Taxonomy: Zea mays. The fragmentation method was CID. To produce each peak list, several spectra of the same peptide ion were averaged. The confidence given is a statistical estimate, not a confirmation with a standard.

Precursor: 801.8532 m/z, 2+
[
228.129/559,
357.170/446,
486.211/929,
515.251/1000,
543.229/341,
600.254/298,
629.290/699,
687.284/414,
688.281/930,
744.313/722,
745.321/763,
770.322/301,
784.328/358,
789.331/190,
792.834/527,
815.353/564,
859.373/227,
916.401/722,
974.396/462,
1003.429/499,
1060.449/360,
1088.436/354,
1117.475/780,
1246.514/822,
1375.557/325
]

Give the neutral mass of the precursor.
A neutral mass of 1601.692 Da follows from (m/z − 1.00728) × 2.

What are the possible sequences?
NLEEGGSTADNPQDR
Probability: 99%

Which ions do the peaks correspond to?
515.251 -> y(4), 688.281 -> y(13)²⁺, 486.211 -> b(4), 1246.514 -> y(12), 1117.475 -> y(11), 744.313 -> y(6), 916.401 -> y(8), 629.290 -> y(5), 815.353 -> y(7), 228.129 -> b(2), 792.834 -> p-H2O²⁺, 1003.429 -> y(9), 974.396 -> b(10), 357.170 -> b(3), 687.284 -> b(7), 1060.449 -> y(10), 1088.436 -> b(11), 543.229 -> b(5), 1375.557 -> y(13), 770.322 -> b(8)-H2O, 600.254 -> b(6), 859.373 -> b(9)